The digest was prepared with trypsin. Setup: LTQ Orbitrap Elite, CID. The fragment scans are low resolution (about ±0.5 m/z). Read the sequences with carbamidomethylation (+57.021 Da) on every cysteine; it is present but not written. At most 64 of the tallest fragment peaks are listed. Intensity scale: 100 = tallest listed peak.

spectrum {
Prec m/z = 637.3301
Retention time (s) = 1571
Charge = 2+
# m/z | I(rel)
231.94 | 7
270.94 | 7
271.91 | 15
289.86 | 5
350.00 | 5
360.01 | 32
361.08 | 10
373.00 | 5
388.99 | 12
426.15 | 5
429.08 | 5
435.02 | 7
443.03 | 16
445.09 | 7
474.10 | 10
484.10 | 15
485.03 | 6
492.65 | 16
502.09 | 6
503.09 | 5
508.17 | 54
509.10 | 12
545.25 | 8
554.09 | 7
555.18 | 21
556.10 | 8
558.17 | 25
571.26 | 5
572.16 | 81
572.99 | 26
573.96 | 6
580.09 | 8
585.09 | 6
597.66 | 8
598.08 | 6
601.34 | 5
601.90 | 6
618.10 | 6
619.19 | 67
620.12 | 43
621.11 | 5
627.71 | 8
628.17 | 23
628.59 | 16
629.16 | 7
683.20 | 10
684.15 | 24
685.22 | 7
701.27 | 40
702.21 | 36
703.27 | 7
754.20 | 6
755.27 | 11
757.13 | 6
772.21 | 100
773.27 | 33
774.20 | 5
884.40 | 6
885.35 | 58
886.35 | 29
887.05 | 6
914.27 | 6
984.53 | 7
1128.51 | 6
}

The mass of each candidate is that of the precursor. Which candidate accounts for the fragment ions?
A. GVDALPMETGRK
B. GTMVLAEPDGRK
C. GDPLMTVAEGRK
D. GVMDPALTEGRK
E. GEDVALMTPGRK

Answer: B
Looking at matched b and y ions, we get 6 for A, 14 for B, 3 for C, 6 for D and 4 for E.

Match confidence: 99%
Fragment ions: 271.91 b3-H2O, 289.86 b3, 360.01 y3, 388.99 b4, 443.03 y8++, 474.10 a5, 484.10 b5-H2O, 485.03 b5-H2O isotope, 492.65 y9++, 502.09 b5, 554.09 y5-H2O, 555.18 b6-H2O or y5-NH3, 558.17 y10++, 572.16 y5, 572.99 y5 isotope, 628.17 parent-H2O++, 683.20 y6-H2O, 684.15 b7-H2O or y6-NH3, 701.27 y6, 754.20 y7-H2O, 755.27 y7-NH3, 772.21 y7, 773.27 y7 isotope, 885.35 y8, 886.35 y8 isotope, 914.27 b9, 984.53 y9